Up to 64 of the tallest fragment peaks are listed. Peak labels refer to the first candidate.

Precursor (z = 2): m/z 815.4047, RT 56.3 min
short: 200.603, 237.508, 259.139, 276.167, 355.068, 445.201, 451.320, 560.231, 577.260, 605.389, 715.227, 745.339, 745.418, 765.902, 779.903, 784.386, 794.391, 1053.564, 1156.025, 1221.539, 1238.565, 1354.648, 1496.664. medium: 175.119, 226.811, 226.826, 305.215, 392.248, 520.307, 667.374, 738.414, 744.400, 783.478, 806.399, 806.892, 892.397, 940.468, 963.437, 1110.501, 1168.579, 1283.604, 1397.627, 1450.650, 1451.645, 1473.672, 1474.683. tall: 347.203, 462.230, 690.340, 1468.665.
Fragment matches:
- y3, 347.203
- y4, 462.230
- y6, 690.340
- b6, 940.468
- b2, 520.307
- y1, 175.119
- b9, 1283.604
- b1, 392.248
- b4, 738.414
- b8, 1168.579
- y10, 1110.501
- b3, 667.374
- precursor-NH3^2+, 806.892
- y9, 963.437
- precursor-H2O^2+, 806.399
- tag ion, 305.215
- y8, 892.397
- b10, 1354.648
- y11, 1238.565
- y5, 577.260
- y4-NH3, 445.201
- y2-NH3, 259.139
- b7, 1053.564
- y11-NH3, 1221.539
- y5-NH3, 560.231
- y2, 276.167
Interpretation: [TMTpro]-SQFASDLDDATR, 0.99
Modifications: a TMTpro tag on the N-terminus
Elemental formula: C62[13C]7H109N17[15N]2O26
Calculated mass: 1628.7967 Da
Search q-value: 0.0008
Precursor neutral mass: 1628.795 Da
Termini: one end was not made by the enzyme

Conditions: Digestion was done with trypsin. Mass spectrometer: Orbitrap Fusion Lumos.